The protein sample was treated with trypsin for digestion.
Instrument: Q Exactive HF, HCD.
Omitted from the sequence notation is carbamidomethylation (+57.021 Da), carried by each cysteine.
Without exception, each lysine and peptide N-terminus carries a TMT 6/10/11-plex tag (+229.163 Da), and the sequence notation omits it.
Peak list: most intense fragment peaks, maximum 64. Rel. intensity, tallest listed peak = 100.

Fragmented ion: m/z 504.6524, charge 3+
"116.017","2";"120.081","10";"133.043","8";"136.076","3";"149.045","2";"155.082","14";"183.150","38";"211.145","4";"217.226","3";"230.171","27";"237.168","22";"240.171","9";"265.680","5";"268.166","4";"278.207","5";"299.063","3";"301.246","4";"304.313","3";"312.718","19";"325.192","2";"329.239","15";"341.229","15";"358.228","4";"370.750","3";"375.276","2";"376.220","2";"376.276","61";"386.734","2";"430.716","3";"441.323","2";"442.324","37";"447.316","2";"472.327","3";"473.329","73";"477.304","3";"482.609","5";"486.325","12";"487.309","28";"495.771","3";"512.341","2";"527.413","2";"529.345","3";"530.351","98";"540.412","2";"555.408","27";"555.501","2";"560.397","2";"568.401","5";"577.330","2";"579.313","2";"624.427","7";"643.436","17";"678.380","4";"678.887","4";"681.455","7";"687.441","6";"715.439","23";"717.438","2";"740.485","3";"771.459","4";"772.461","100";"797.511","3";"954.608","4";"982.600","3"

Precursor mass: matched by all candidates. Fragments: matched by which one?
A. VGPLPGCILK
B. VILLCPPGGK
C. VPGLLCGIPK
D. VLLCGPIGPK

Option D. b and y ions that find a matching peak: 2 for A, 4 for B, 5 for C and 15 for D.

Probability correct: 0.99
Peak annotations:
y_1: 376.276
y_2: 473.329
y_2++: 237.168
y_3: 530.351
y_3++: 265.680
y_4: 643.436
y_5: 740.485
y_5++: 370.750
y_6: 797.511
b_1: 329.239
b_2: 442.324
b_3: 555.408
b_4: 715.439
b_5: 772.461
b_7: 982.600
y_3-H2O: 512.341
a_1: 301.246
a_3: 527.413
a_4: 687.441
a_7: 954.608
int. GP: 155.082
int. PI-CO: 183.150
int. PI: 211.145
int. GPI: 268.166
imm C(cam): 133.043
intact tag: 230.171